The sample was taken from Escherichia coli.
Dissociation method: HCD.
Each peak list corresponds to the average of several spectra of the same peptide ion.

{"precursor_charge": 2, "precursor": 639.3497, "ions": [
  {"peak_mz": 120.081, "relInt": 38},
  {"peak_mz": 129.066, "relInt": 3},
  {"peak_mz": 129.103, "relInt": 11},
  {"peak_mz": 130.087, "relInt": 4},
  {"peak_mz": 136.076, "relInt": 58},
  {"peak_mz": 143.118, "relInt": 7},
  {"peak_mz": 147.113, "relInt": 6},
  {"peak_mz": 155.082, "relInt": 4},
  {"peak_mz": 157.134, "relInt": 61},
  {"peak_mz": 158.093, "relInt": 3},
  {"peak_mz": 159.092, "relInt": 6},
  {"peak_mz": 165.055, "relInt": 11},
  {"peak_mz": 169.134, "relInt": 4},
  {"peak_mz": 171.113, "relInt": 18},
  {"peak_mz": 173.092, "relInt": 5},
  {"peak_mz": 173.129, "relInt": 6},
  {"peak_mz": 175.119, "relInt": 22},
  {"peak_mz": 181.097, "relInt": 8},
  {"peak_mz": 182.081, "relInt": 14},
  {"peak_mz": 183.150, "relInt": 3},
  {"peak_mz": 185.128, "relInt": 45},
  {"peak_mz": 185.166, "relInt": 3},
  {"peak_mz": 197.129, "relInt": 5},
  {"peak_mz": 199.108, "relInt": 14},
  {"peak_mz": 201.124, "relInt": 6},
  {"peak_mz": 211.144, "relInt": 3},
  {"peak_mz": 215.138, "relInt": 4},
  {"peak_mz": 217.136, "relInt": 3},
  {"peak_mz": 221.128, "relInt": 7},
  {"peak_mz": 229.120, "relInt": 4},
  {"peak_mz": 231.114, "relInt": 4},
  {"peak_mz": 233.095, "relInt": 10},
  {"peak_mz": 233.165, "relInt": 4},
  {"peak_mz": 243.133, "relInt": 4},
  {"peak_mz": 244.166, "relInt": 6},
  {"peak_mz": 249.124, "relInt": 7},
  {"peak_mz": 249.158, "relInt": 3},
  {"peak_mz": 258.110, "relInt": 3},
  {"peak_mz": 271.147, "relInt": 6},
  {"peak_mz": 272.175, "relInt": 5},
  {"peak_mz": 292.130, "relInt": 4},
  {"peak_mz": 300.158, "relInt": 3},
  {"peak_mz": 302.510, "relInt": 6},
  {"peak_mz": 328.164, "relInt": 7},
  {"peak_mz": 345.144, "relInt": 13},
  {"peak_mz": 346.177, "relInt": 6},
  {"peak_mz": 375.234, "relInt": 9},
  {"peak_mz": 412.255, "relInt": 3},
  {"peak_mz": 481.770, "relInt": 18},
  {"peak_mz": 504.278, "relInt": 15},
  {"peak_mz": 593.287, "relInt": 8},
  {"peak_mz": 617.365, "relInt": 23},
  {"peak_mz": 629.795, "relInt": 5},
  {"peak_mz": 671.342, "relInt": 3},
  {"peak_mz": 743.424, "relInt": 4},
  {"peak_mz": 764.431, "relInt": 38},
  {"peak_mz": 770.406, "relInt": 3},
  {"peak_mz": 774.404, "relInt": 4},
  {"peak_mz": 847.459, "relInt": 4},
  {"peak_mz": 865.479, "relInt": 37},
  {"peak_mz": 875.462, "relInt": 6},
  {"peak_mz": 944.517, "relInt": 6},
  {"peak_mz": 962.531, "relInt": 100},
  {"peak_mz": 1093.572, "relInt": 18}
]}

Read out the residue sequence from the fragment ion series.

From precursor m/z 639.3497 and charge 2+, the neutral mass comes to 1276.685 Da.

y ladder, starting at 19.018 for water plus a proton, read from the C-terminus:
y1 175.119: +156.101 = R
y3 375.234: +200.115 = a gap that fits L/I + S, or T + V (order open)
y4 504.278: +129.044 = E
y5 617.365: +113.087 = L/I
y6 764.431: +147.066 = F
y7 865.479: +101.048 = T
y8 962.531: +97.052 = P
y9 1093.572: +131.041 = M
What remains between the final y ion and the whole peptide (MH+)? 184.12 = a gap that fits A + L/I (order open)

So far the sequence reads {184.12}MPTFLE{200.115}R, with masses in place of the unread parts. L is written for L/I.

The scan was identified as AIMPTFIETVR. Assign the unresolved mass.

184.12 = AI (calculated 184.121)
200.115 = TV (calculated 200.116)
Total: 1276.685 Da calculated, 1276.685 Da from the precursor.

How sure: firm, 99%
Annotation: 962.531 y8+, 157.134 a2+, 185.128 b2+, 120.081 immonium F, 764.431 y6+, 865.479 y7+, 617.365 y5+, 175.119 y1+, 481.770 y8++, 1093.572 y9+, 171.113 internal PT-CO, 504.278 y4+, 199.108 internal PT, 375.234 y3+, 181.097 internal PT-H2O, 249.124 internal TF, 328.164 internal PTF-H2O, 221.128 internal TF-CO, 944.517 y8-H2O+, 201.124 internal TV, 173.129 internal TV-CO, 346.177 internal PTF, 231.114 internal TF-H2O, 215.138 internal IE-CO, 243.133 internal IE, 158.093 y1-NH3+